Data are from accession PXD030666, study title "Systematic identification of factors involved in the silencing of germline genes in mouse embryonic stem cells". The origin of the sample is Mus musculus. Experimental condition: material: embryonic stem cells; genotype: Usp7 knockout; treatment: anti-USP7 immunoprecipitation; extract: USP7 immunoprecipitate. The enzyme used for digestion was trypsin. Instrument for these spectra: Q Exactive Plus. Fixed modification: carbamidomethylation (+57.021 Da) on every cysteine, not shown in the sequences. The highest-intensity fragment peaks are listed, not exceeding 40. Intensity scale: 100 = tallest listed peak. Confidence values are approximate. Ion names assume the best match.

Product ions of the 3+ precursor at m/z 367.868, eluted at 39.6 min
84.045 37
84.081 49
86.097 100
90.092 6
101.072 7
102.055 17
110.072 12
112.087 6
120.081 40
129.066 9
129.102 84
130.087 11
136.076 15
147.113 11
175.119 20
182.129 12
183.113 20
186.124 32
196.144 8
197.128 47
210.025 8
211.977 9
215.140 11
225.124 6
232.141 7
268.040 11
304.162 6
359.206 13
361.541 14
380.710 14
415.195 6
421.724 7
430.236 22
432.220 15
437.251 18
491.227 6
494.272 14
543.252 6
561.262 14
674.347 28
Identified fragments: 84.045 = immonium E-H2O; 84.081 = immonium K-NH3; 86.097 = immonium L/I; 101.072 = immonium Q; 102.055 = a1; 112.087 = immonium R-NH3; 175.119 = y1; 215.140 = a2; 225.124 = b2-H2O; 304.162 = y2; 415.195 = y3-NH3; 421.724 = y7-NH3^2+; 430.236 = y7^2+; 432.220 = y3; 543.252 = y4-H2O; 561.262 = y4; 674.347 = y5
Likeliest peptide: ELGKLEQER
Confidence: 0.99
Elemental formula: C46H80N14O17
Theoretical neutral mass: 1100.5826 Da
Intensity explained: 46%
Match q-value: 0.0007
From protein: Centriole and centriolar satellite protein OFD1 (Ofd1, Q80Z25)
Protein positions: 922-930
Protein's organism: Mus musculus
Stretches of unproven order: E1-L2, G3-K4